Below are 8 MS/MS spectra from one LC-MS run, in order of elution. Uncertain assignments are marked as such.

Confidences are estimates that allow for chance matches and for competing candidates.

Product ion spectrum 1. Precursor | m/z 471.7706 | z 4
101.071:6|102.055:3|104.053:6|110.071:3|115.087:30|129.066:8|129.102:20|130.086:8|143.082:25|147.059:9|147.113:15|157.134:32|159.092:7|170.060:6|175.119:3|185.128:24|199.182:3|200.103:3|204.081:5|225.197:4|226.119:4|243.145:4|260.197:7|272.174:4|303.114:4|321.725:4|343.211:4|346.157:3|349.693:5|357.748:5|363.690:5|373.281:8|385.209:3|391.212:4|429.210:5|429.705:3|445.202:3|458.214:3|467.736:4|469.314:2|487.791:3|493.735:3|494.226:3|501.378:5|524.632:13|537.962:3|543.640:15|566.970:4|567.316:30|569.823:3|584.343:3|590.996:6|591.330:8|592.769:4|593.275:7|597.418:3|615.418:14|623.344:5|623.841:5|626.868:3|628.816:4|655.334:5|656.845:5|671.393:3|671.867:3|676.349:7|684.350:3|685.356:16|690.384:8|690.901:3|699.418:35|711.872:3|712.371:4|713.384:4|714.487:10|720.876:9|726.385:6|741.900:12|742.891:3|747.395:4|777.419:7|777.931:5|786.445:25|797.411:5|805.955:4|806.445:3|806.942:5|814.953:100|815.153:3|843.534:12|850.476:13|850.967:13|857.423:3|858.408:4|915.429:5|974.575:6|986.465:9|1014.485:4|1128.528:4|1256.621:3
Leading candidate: IAAGC(+71.04)GRPLMEVNKLIK, likely, 75%; or something unlisted, long shot, 25%
Explained peaks: {"internal AG-CO": 101.071, "imm E": 102.055, "imm M": 104.053, "internal AA-CO": 115.087, "internal AG": 129.066, "y1-H2O": 129.102, "y1-NH3": 130.086, "internal AA": 143.082, "y1": 147.113, "a2": 157.134, "b2": 185.128, "internal AAG": 200.103, "internal NK": 243.145, "y2": 260.197, "internal AGC(+71.04)": 303.114, "y6^2+": 357.748, "y3": 373.281, "internal GC(+71.04)GR": 445.202, "internal NKLI": 469.314, "y8^2+": 487.791, "y4": 501.378, "y13^3+": 524.632, "y14^3+": 543.640, "y15^3+": 567.316, "y10-NH3^2+": 584.343, "y16^3+": 590.996, "y16^3+ isotope": 591.330, "y5": 615.418, "y12-NH3^2+": 690.901, "y12^2+": 699.418, "y6": 714.487, "b14-H2O^2+": 747.395, "y13-NH3^2+": 777.931, "y13^2+": 786.445, "b8": 797.411, "y14-H2O^2+": 805.955, "y14-NH3^2+": 806.445, "y14-NH3^2+ isotope": 806.942, "y14^2+": 814.953, "y7": 843.534, "y15^2+": 850.476, "y8": 974.575}

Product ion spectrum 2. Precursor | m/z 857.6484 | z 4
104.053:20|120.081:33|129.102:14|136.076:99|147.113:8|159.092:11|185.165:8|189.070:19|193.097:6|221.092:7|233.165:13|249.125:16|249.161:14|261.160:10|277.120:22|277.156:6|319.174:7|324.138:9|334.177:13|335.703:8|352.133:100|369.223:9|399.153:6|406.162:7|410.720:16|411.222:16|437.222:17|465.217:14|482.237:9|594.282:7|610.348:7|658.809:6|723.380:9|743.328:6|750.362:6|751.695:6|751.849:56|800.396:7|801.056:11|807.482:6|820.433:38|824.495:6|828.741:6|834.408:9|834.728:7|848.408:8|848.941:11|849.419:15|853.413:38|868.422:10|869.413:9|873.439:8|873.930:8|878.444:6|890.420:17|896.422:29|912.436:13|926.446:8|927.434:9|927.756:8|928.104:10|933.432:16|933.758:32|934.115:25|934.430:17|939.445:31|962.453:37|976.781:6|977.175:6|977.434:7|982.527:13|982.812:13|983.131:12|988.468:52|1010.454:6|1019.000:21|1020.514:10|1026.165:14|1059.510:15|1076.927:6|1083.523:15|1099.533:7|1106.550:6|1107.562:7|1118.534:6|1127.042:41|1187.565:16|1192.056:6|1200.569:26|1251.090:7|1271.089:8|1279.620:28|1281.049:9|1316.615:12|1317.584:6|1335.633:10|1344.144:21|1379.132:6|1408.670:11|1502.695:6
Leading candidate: MGYLFEEGTFSEIGMHVRHNC(+71.04)HNFGMGKK, toss-up, 60%; or something unlisted, toss-up, 40%
Explained peaks: {"imm M": 104.053, "imm F": 120.081, "y1-H2O": 129.102, "imm Y": 136.076, "y1": 147.113, "b2": 189.070, "internal GY-CO": 193.097, "internal GY": 221.092, "internal LF-CO": 233.165, "internal TF": 249.125, "internal YL-CO": 249.161, "internal LF": 261.160, "internal FE": 277.120, "internal YL": 277.156, "a3": 324.138, "y6^2+": 334.177, "b3": 352.133, "internal FEE": 406.162, "a4": 437.222, "b4": 465.217, "b5-H2O": 594.282, "y12^2+": 750.362, "y19^3+": 751.695, "y21^3+": 834.408, "y22^3+": 853.413, "y14^2+": 868.422, "y23^3+": 896.422, "y24^3+": 939.445, "y16^2+": 962.453, "y25^3+": 988.468, "y17^2+": 1019.000, "y26^3+": 1026.165, "y18^2+": 1083.523, "y28^3+": 1099.533, "y19-NH3^2+": 1118.534, "y19^2+": 1127.042, "y20-NH3^2+": 1192.056, "y20^2+": 1200.569, "y21^2+": 1251.090, "y22-NH3^2+": 1271.089, "y22^2+": 1279.620, "y23-NH3^2+": 1335.633, "y23^2+": 1344.144, "y24^2+": 1408.670}

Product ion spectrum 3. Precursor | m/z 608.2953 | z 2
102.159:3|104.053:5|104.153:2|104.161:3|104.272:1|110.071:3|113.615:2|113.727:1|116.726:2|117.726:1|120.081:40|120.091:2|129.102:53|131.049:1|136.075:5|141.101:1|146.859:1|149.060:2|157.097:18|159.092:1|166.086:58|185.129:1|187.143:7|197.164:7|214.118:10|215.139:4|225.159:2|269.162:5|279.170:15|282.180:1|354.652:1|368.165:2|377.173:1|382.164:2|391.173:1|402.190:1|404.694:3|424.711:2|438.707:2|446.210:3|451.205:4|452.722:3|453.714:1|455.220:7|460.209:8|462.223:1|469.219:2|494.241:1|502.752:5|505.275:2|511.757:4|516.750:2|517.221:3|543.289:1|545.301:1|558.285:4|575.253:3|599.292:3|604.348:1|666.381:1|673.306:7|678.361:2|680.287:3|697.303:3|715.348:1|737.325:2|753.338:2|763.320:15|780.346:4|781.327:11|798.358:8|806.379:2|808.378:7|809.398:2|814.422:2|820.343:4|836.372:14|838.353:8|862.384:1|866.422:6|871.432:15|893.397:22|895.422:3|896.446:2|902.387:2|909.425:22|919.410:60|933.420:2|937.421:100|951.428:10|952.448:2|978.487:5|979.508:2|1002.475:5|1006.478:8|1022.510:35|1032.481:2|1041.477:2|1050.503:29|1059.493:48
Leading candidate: GVGMGRDYTIF, near certain, 99%
Explained peaks: {"imm M": 104.053, "imm F": 120.081, "a2": 129.102, "imm Y": 136.075, "b2": 157.097, "y1": 166.086, "internal TI-CO": 187.143, "b3": 214.118, "internal TI": 215.139, "y2": 279.170, "internal GMGR": 402.190, "b9-H2O^2+": 460.209, "b9^2+": 469.219, "b10-H2O^2+": 516.750, "b6": 558.285, "prec-H2O^2+": 599.292, "b7": 673.306, "a8": 808.378, "b8": 836.372, "y7": 871.432, "a9": 909.425, "b9-H2O": 919.410, "b9": 937.421, "y8": 1002.475, "a10": 1022.510, "y9-H2O": 1041.477, "b10": 1050.503, "y9": 1059.493}

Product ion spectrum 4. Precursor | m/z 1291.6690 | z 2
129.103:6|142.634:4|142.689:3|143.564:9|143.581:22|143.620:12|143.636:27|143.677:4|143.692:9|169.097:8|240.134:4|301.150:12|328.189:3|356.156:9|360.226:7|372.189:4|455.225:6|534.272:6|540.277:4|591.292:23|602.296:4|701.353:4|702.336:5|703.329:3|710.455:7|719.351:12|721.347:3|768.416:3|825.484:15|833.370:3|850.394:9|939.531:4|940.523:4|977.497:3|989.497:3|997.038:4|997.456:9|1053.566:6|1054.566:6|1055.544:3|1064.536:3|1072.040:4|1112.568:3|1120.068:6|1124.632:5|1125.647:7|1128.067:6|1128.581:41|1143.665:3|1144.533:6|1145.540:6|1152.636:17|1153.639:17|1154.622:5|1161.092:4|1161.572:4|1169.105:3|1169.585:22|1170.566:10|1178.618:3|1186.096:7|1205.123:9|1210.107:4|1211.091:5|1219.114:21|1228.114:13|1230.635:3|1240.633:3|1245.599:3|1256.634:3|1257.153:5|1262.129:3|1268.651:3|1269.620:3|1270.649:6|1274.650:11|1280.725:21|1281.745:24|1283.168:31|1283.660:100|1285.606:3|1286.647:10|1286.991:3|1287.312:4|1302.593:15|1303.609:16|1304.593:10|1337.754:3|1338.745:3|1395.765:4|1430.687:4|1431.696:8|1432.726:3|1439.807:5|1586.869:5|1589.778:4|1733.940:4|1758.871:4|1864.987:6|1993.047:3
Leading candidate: VLDILRDNNVKGTFFMQGC(+71.04)NVK, very likely, 90%
Explained peaks: {"y1-H2O": 129.103, "b3": 328.189, "y3": 360.226, "y4": 534.272, "y5": 591.292, "y6-NH3": 702.336, "b6": 710.455, "y6": 719.351, "b7": 825.484, "y7-NH3": 833.370, "y7": 850.394, "b8": 939.531, "y8": 997.456, "b9": 1053.566, "b9 isotope": 1054.566, "y19^2+": 1128.067, "y9": 1144.533, "y9 isotope": 1145.540, "b10": 1152.636, "b10 isotope": 1153.639, "b21-NH3^2+": 1210.107, "y10": 1245.599, "b11": 1280.725, "prec-NH3^2+": 1283.168, "y11": 1302.593, "b12": 1337.754, "y12": 1430.687}

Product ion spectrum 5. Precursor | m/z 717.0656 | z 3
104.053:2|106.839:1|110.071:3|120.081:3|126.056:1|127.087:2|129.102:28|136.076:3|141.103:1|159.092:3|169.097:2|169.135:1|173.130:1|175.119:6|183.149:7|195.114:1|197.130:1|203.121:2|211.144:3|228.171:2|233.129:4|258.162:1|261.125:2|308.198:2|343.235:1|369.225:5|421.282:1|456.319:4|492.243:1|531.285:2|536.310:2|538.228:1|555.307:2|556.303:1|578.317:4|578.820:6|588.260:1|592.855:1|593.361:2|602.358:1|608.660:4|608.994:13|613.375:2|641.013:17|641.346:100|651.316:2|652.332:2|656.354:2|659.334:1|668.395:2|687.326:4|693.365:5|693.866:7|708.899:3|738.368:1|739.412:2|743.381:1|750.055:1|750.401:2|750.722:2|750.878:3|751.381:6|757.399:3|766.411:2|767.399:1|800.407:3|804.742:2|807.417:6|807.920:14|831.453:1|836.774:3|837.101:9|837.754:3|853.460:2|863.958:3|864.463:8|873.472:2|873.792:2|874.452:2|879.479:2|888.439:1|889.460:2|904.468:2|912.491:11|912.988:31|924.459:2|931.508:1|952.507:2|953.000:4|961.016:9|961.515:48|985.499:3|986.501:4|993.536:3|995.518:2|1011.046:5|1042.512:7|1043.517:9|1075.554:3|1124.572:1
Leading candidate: KVPPIIDTESRFLN(+0.98)TYVR, very likely, 85%; or something unlisted, long shot, 15%
Explained peaks: {"imm F": 120.081, "imm Y": 136.076, "y1": 175.119, "b2-NH3": 211.144, "b2": 228.171, "b3-NH3": 308.198, "y9^2+": 578.820, "y15^3+": 608.994, "y16^3+": 641.346, "y11^2+": 693.866, "y12^2+": 751.381, "y6": 766.411, "y13^2+": 807.920, "y14^2+": 864.463, "y15-NH3^2+": 904.468, "y15^2+": 912.988, "y16-H2O^2+": 952.507, "y16-NH3^2+": 953.000, "y16^2+": 961.515, "y17^2+": 1011.046}

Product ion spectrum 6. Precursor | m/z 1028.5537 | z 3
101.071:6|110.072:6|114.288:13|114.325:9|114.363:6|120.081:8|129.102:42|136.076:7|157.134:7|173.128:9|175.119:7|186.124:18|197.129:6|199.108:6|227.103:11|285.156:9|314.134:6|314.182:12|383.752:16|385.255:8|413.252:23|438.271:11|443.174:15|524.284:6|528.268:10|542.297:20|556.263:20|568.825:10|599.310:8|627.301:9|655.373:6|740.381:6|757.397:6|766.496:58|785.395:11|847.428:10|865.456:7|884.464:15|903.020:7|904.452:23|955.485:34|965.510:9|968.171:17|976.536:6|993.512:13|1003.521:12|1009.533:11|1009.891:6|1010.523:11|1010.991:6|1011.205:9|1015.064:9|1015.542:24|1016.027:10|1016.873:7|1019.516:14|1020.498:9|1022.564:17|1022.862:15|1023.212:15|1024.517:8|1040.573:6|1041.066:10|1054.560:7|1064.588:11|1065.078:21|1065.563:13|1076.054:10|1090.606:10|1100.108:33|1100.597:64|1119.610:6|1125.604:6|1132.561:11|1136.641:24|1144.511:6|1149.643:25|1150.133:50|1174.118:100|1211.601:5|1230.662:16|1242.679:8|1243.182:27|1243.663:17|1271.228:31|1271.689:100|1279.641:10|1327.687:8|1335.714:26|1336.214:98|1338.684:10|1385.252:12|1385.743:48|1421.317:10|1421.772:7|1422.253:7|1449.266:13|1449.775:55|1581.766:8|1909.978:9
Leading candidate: GKGAVEGWVAVVRPGN(+0.98)ILFEVGGVTESQAR, very likely, 85%; or something unlisted, long shot, 15%
Explained peaks: {"imm Q": 101.071, "imm F": 120.081, "y1": 175.119, "b2": 186.124, "b4": 314.182, "a5": 385.255, "b5": 413.252, "b6-H2O": 524.284, "b6": 542.297, "b7": 599.310, "b13^2+": 655.373, "a8": 757.397, "b8": 785.395, "y8": 847.428, "b9": 884.464, "b18^2+": 903.020, "y9": 904.452, "b10": 955.485, "b19^2+": 976.536, "y10": 1003.521, "y19^2+": 1015.542, "prec-H2O^3+": 1022.564, "prec-NH3^3+": 1022.862, "b20^2+": 1041.066, "b11": 1054.560, "y20^2+": 1065.078, "b21^2+": 1090.606, "y21^2+": 1100.597, "y11": 1132.561, "y22^2+": 1150.133, "y23^2+": 1243.182, "y24^2+": 1271.689, "y12": 1279.641, "y25-NH3^2+": 1327.687, "y25^2+": 1336.214, "y26^2+": 1385.743, "y28^2+": 1449.775}

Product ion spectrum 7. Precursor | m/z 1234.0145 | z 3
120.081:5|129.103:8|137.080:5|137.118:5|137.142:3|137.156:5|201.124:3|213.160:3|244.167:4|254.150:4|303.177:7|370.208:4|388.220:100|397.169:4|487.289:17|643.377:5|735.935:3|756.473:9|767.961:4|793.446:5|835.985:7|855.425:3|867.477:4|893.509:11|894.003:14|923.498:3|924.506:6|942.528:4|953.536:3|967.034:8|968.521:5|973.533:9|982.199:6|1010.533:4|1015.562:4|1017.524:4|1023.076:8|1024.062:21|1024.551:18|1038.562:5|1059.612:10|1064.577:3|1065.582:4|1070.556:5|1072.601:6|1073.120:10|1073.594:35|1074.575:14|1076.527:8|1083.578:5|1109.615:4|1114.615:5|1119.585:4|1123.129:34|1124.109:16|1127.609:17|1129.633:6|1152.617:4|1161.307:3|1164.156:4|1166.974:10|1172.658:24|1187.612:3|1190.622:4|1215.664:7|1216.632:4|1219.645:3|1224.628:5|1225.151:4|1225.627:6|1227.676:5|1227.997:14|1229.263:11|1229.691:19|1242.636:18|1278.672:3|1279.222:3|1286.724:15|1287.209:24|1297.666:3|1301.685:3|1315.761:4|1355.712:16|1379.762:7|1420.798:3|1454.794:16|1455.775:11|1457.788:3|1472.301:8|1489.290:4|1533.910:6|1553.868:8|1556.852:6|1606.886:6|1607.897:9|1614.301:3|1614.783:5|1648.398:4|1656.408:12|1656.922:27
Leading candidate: LSPPNLKTRVSQVIHDFNVVVIDGGAADLGVVPGSK with an M+1 precursor, very likely, 90%
Explained peaks: {"imm F": 120.081, "y1-H2O": 129.103, "y3-H2O^2+": 137.080, "b2": 201.124, "internal VI": 213.160, "internal VPG": 254.150, "y4-H2O": 370.208, "y4": 388.220, "y5": 487.289, "y7": 643.377, "y8": 756.473, "b15^2+": 835.985, "b16^2+": 893.509, "b16^2+ isotope": 894.003, "y10-H2O": 924.506, "y10": 942.528, "b17^2+": 967.034, "b18-NH3^2+": 1015.562, "b18^2+": 1024.062, "b19-H2O^2+": 1064.577, "b19^2+": 1073.594, "y22-H2O^2+": 1074.575, "y22^2+": 1083.578, "y13-H2O": 1109.615, "b20-NH3^2+": 1114.615, "b20^2+": 1123.129, "y13": 1127.609, "b21-NH3^2+": 1164.156, "y34^3+": 1166.974, "b21^2+": 1172.658, "y14-H2O": 1224.628, "y14-NH3": 1225.627, "prec-H2O^3+": 1227.676, "prec-NH3^3+": 1227.997, "y14": 1242.636, "b23^2+": 1286.724, "y15": 1355.712, "y16": 1454.794, "b28^2+": 1472.301, "b14": 1533.910, "y17": 1553.868, "b31^2+": 1606.886, "b32^2+": 1656.408, "b32^2+ isotope": 1656.922}

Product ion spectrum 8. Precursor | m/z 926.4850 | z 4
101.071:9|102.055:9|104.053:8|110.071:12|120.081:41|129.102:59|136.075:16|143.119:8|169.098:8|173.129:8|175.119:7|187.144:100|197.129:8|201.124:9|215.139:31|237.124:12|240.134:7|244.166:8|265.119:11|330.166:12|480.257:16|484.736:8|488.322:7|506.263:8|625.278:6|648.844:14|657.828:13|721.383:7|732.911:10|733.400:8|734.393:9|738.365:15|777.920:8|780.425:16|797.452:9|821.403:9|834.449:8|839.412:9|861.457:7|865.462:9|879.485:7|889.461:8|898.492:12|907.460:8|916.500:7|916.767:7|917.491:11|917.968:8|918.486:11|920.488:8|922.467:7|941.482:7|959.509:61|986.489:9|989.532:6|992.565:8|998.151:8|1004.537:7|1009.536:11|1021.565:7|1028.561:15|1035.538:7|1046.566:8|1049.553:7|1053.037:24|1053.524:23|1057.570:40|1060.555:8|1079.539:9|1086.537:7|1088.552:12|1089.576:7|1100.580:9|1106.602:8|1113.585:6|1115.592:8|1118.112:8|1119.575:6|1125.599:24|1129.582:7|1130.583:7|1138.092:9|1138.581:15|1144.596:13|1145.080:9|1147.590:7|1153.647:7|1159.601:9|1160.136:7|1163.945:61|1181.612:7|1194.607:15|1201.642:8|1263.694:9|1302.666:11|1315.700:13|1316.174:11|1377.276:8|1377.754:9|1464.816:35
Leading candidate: HQDMLITFLNTLGIPHDGN(+0.98)GIVNELPETLDKEK, very likely, 85%; or something unlisted, long shot, 15%
Explained peaks: {"imm Q": 101.071, "imm E": 102.055, "imm M": 104.053, "imm H": 110.071, "imm F": 120.081, "y1-H2O": 129.102, "internal TLD": 330.166, "y8^2+": 480.257, "b8-H2O^2+": 484.736, "b5": 625.278, "b11^2+": 657.828, "b6": 738.365, "b7-H2O": 821.403, "b7": 839.412, "y8": 959.509, "b8": 986.489, "y19^2+": 1053.524, "b20-H2O^2+": 1079.539, "y21-H2O^2+": 1129.582, "y21^2+": 1138.581, "b21^2+": 1145.080, "b22^2+": 1194.607, "y10": 1201.642, "y24^2+": 1302.666}

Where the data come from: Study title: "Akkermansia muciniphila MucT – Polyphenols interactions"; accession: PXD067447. The specimen is from Akkermansia muciniphila ATCC BAA-835. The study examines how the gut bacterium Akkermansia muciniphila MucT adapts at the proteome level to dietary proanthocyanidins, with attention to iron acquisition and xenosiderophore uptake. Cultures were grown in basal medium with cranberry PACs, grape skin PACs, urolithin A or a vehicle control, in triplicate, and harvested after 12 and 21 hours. Recorded for this sample: strain: MucT (ATCC BAA-835); material: cells; medium: basal medium; treatment: vehicle control; time: 12 h. Peptides were generated by digestion with trypsin. How were the spectra acquired? On Orbitrap Exploris 480, using HCD.